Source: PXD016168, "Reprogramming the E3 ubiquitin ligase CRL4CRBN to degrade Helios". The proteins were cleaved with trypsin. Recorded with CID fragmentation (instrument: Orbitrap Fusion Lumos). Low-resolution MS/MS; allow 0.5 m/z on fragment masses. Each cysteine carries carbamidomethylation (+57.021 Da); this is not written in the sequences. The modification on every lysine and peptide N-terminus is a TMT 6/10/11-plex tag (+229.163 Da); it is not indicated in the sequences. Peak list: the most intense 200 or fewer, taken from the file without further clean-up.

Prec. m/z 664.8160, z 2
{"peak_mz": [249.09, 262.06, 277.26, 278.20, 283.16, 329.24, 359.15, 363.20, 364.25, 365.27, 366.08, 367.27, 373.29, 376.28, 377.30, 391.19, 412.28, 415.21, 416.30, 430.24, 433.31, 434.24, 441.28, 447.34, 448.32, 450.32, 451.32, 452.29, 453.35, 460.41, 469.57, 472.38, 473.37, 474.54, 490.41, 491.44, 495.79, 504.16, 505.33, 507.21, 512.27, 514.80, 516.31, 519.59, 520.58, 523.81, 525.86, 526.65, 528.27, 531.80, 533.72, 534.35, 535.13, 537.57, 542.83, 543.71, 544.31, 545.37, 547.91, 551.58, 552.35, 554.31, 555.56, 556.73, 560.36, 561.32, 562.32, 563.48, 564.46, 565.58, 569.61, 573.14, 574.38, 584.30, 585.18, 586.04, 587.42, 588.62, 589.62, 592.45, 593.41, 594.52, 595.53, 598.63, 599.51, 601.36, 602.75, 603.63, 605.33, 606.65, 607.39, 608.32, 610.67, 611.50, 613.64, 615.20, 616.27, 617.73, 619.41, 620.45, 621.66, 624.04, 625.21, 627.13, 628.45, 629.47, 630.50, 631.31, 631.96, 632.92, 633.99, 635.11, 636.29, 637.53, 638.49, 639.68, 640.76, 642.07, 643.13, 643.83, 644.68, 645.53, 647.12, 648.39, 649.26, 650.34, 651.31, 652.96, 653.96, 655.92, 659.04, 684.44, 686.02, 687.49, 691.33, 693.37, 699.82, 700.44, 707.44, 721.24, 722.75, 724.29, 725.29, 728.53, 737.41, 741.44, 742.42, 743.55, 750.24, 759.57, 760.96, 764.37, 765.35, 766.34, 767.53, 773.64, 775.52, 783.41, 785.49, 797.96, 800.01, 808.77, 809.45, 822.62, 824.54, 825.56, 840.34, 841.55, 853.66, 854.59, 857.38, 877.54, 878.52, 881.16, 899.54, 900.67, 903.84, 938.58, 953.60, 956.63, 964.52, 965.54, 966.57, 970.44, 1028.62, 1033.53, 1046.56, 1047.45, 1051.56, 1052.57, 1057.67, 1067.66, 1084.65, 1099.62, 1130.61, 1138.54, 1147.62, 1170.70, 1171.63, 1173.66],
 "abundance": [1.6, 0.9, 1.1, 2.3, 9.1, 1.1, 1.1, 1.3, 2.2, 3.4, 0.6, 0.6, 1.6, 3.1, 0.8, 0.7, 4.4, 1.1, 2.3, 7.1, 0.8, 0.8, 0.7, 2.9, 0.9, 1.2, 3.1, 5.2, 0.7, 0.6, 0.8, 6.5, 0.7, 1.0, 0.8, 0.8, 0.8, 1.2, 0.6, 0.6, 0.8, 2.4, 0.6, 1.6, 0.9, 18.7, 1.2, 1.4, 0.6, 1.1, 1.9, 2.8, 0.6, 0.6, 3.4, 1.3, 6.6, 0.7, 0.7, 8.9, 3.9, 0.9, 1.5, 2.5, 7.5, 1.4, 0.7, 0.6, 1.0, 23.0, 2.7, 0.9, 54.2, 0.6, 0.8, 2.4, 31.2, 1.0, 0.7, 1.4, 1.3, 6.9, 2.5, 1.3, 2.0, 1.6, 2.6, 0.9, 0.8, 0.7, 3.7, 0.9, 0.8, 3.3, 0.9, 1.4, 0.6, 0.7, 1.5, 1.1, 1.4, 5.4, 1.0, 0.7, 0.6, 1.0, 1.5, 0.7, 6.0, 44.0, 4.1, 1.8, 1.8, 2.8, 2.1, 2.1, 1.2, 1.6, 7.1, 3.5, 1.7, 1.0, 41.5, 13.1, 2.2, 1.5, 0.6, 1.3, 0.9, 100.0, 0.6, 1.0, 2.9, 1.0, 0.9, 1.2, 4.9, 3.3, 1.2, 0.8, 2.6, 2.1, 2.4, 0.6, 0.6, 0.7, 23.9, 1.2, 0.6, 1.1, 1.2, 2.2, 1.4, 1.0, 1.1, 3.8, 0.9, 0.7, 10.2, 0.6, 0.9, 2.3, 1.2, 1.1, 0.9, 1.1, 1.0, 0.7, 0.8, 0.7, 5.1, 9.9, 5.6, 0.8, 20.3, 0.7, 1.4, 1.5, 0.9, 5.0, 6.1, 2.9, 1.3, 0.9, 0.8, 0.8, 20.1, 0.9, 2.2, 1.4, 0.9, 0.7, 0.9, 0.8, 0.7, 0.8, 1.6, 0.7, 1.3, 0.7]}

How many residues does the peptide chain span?
It contains 9 residues.

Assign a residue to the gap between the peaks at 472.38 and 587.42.
The interval measures 115.04 and matches aspartate (D), residue mass 115.03.

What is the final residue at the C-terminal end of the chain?
Tyrosine (Y).

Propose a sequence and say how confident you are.
ELDPTNM(+15.99)TY (prob. 99%)

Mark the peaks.
y2 (283.16); y3-H2O (412.28); y3 (430.24); b2 (472.38); b2 isotope (473.37); y4 (544.31); y4 isotope (545.37); b3 (587.42); prec-H2O^2 (655.92); y6-H2O (724.29); y6 (742.42); y6 isotope (743.55); b5 (785.49); y7 (857.38); b6 (899.54); b6 isotope (900.67); b7 (1046.56); b7 isotope (1047.45)